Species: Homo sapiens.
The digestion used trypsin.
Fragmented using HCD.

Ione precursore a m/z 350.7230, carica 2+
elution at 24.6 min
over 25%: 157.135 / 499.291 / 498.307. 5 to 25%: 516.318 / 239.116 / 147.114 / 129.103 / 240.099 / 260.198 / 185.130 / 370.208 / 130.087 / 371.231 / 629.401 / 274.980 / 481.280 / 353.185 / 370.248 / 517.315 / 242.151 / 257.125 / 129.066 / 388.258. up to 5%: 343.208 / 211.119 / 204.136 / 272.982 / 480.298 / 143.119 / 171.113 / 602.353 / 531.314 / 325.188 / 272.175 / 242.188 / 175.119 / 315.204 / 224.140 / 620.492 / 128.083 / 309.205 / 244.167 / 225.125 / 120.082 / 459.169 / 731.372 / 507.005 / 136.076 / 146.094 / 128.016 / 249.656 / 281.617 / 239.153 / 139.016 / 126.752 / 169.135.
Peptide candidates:
  ALQQLK - 95%
Monoisotopic mass: 699.4279 Da; Observed mass: 699.431 Da
Peaks accounted for: 147.114 [y1] | 260.198 [y2] | 388.258 [y3] | 516.318 [y4] | 629.401 [y5] | 315.204 [y5(2+)] | 185.130 [b2] | 129.103 [y1-H2O] | 130.087 [y1-NH3] | 242.188 [y2-H2O] | 370.248 [y3-H2O] | 371.231 [y3-NH3] | 498.307 [y4-H2O] | 499.291 [y4-NH3] | 157.135 [a2] | 242.151 [internal-LQ] | 257.125 [internal-QQ] | 370.208 [internal-LQQ]